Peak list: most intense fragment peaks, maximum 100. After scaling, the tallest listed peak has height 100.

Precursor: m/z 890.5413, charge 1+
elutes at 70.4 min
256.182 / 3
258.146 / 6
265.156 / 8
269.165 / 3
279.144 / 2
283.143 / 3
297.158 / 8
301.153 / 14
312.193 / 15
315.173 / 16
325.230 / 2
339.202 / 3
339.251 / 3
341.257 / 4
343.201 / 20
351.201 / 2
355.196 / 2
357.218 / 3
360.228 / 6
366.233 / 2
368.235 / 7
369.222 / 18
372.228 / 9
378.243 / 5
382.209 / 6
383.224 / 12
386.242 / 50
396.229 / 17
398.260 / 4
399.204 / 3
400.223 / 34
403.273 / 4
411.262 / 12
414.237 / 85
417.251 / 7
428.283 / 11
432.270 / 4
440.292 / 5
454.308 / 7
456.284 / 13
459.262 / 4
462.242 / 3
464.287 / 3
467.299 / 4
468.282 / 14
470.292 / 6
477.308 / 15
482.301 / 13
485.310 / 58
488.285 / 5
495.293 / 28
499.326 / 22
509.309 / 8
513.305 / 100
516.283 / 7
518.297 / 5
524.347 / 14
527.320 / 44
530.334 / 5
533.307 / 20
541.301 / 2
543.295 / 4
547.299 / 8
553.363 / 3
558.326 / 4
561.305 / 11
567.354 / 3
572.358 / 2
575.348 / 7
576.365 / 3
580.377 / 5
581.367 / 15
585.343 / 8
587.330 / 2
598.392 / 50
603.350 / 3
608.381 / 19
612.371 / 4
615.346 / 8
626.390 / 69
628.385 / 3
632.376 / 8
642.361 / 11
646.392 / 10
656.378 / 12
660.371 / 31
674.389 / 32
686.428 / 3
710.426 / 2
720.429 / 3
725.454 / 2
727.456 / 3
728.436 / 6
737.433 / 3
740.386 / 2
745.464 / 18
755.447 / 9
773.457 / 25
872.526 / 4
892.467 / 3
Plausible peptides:
  GLSGVVLFV - 0.98
Mods: none
Molecular formula: C43H71N9O11
Calculated monoisotopic mass: 889.5273 Da
Precursor error: +7.5 ppm
Intensity explained: 50%
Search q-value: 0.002
Protein match: Claudin-23 (CLDN23, Q96B33)
Species: Homo sapiens
Observed mass: 889.534 Da
Order not fixed by the main ion series: G1-L2
Explained peaks: 258.146 [b3], 265.156 [y2], 297.158 [b4-H2O], 315.173 [b4], 343.201 [SGVV internal], 357.218 [LSGV internal], 360.228 [y3-H2O], 378.243 [y3], 386.242 [a5], 396.229 [b5-H2O], 414.237 [b5], 477.308 [y4], 485.310 [a6], 495.293 [b6-H2O], 513.305 [b6], 598.392 [a7], 608.381 [b7-H2O], 626.390 [b7], 720.429 [y7], 745.464 [a8], 755.447 [b8-H2O], 773.457 [b8], 872.526 [prec-H2O]

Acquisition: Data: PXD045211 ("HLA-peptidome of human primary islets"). The sample under study is from Homo sapiens. Sample conditions: material: pancreatic islets; clinical group: non-diabetic donor; treatment: none (untreated); extract: HLA class I-bound peptides (W6/32 immunoprecipitation). The peptides were not produced by a protease digestion step. Instrument used: timsTOF SCP.